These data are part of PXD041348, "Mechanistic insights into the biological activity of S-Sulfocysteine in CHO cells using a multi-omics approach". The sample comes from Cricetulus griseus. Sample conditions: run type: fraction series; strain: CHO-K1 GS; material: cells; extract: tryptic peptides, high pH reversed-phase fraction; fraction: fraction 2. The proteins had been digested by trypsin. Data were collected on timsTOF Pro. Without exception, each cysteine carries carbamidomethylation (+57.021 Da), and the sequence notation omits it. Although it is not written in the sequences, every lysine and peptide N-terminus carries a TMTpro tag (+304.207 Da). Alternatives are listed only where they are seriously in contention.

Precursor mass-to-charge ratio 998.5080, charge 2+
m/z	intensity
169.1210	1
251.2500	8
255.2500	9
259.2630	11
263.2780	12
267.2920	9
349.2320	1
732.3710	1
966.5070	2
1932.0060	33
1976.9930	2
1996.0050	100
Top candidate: GAEEMETVIPVDVM[+15.9949]R
Certainty: 0.60
Fragment annotation: {"y6": 732.3710, "prec-CH4SO 2+": 966.5070, "prec": 1996.0050}